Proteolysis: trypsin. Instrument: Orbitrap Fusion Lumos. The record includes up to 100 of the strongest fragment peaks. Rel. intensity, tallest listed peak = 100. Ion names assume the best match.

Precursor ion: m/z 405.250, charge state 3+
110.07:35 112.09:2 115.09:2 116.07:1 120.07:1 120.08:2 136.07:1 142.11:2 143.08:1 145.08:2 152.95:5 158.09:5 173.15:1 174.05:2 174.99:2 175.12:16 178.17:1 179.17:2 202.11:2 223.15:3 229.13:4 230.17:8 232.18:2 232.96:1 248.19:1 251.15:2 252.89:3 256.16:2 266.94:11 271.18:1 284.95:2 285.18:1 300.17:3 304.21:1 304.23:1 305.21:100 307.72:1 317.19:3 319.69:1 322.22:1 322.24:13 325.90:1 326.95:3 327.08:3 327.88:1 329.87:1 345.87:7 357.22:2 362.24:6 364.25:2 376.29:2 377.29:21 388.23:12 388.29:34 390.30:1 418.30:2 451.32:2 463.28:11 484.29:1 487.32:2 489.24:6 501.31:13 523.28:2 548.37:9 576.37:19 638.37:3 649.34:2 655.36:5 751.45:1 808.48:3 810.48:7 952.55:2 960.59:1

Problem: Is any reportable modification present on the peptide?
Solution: Yes. What should be reported: a TMTpro tag on the N-terminus.

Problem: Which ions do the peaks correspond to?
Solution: 175.12 y1; 317.19 y3; 388.23 y4; 501.31 y5; 638.37 y6; 319.69 y6(2+); 751.45 y7; 808.48 y8; 463.28 b2; 576.37 b3; 357.22 b4(2+); 158.09 y1-17; 229.13 y2-17; 300.17 y3-17; 484.29 y5-17; 548.37 a3; 256.16 int. LAA; 110.07 H immonium; 112.09 R-17 immonium; 305.21 whole tag

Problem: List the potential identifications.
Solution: [TMTpro]-TGLHLAAAR [very high]

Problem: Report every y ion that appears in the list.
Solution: y1, y3, y4, y5, y6, y7 and y8.

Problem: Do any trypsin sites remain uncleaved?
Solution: There are none.